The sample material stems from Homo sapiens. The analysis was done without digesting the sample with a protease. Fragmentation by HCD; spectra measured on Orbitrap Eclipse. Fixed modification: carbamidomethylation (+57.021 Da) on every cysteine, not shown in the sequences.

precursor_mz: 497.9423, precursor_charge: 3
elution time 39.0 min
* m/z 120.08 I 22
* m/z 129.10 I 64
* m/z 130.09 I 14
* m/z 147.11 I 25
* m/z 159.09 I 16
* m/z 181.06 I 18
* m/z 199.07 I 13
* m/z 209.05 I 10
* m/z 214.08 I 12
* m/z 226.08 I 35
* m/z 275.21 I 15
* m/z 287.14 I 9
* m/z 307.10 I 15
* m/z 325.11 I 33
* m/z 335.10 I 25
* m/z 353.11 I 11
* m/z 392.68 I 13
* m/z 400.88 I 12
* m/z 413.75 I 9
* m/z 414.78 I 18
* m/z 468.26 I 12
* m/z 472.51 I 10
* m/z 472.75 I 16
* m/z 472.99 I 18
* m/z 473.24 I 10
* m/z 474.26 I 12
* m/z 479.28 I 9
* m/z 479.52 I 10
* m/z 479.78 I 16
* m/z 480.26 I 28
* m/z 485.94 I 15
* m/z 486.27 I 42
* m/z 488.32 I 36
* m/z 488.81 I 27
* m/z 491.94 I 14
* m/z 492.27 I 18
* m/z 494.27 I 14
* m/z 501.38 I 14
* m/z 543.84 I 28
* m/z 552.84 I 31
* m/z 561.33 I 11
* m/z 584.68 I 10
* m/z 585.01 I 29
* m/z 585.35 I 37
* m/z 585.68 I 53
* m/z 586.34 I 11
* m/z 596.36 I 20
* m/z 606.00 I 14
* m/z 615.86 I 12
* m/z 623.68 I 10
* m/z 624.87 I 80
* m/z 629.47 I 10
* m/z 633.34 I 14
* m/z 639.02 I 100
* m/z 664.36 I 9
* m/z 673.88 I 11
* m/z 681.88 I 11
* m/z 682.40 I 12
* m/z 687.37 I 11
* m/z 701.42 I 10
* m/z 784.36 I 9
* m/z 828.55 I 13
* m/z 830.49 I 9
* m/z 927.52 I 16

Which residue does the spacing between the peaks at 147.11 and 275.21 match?
The gap equals 128.10 and corresponds to lysine (K), which has a residue mass of 128.09.

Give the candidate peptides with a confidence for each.
ENGSEFAQKLLKK
Assignment confidence: 0.99

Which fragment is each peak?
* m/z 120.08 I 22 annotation imm F
* m/z 129.10 I 64 annotation y1-H2O+
* m/z 130.09 I 14 annotation y1-NH3+
* m/z 147.11 I 25 annotation y1+
* m/z 159.09 I 16 annotation unassigned
* m/z 181.06 I 18 annotation unassigned
* m/z 199.07 I 13 annotation unassigned
* m/z 209.05 I 10 annotation unassigned
* m/z 214.08 I 12 annotation unassigned
* m/z 226.08 I 35 annotation b2-H2O+
* m/z 275.21 I 15 annotation y2+
* m/z 287.14 I 9 annotation unassigned
* m/z 307.10 I 15 annotation unassigned
* m/z 325.11 I 33 annotation unassigned
* m/z 335.10 I 25 annotation unassigned
* m/z 353.11 I 11 annotation unassigned
* m/z 392.68 I 13 annotation unassigned
* m/z 400.88 I 12 annotation unassigned
* m/z 413.75 I 9 annotation unassigned
* m/z 414.78 I 18 annotation y7++
* m/z 468.26 I 12 annotation unassigned
* m/z 472.51 I 10 annotation unassigned
* m/z 472.75 I 16 annotation unassigned
* m/z 472.99 I 18 annotation unassigned
* m/z 473.24 I 10 annotation unassigned
* m/z 474.26 I 12 annotation unassigned
* m/z 479.28 I 9 annotation unassigned
* m/z 479.52 I 10 annotation unassigned
* m/z 479.78 I 16 annotation unassigned
* m/z 480.26 I 28 annotation unassigned
* m/z 485.94 I 15 annotation unassigned
* m/z 486.27 I 42 annotation unassigned
* m/z 488.32 I 36 annotation y8++
* m/z 488.81 I 27 annotation unassigned
* m/z 491.94 I 14 annotation prec-H2O+++
* m/z 492.27 I 18 annotation prec-NH3+++
* m/z 494.27 I 14 annotation unassigned
* m/z 501.38 I 14 annotation y4+
* m/z 543.84 I 28 annotation y9-H2O++
* m/z 552.84 I 31 annotation y9++
* m/z 561.33 I 11 annotation unassigned
* m/z 584.68 I 10 annotation unassigned
* m/z 585.01 I 29 annotation unassigned
* m/z 585.35 I 37 annotation unassigned
* m/z 585.68 I 53 annotation unassigned
* m/z 586.34 I 11 annotation unassigned
* m/z 596.36 I 20 annotation y10++
* m/z 606.00 I 14 annotation unassigned
* m/z 615.86 I 12 annotation y11-H2O++
* m/z 623.68 I 10 annotation unassigned
* m/z 624.87 I 80 annotation y11++
* m/z 629.47 I 10 annotation y5+
* m/z 633.34 I 14 annotation unassigned
* m/z 639.02 I 100 annotation unassigned
* m/z 664.36 I 9 annotation b12-H2O++
* m/z 673.88 I 11 annotation unassigned
* m/z 681.88 I 11 annotation y12++
* m/z 682.40 I 12 annotation unassigned
* m/z 687.37 I 11 annotation unassigned
* m/z 701.42 I 10 annotation unassigned
* m/z 784.36 I 9 annotation unassigned
* m/z 828.55 I 13 annotation unassigned
* m/z 830.49 I 9 annotation unassigned
* m/z 927.52 I 16 annotation unassigned

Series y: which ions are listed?
y1, y2, y4, y5, y7, y8, y9, y10, y11 and y12.